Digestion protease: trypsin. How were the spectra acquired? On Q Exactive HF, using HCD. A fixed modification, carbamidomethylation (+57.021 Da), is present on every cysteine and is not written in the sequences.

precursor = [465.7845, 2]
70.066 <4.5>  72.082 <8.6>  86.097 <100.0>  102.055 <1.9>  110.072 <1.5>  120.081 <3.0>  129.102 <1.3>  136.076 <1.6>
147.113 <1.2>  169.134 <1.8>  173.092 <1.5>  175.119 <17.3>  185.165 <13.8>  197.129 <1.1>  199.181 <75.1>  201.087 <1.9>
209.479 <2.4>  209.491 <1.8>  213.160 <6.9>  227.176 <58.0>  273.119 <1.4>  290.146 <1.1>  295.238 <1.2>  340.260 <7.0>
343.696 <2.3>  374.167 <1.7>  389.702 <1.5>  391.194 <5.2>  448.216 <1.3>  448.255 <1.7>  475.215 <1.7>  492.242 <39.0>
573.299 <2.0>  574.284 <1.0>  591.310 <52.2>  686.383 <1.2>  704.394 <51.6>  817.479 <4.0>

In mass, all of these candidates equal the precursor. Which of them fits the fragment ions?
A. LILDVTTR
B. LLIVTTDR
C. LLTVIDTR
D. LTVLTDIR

B; LLIVTTDR.

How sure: high, 99%
Peak annotations:
72.082,immonium V
86.097,immonium L/I
175.119,y1
185.165,int. IV-CO
199.181,a2
213.160,int. IV
227.176,b2
273.119,y2-NH3
290.146,y2
340.260,b3
343.696,y6-H2O++
374.167,y3-NH3
391.194,y3
475.215,y4-NH3
492.242,y4
573.299,y5-H2O
574.284,y5-NH3
591.310,y5
686.383,y6-H2O
704.394,y6
817.479,y7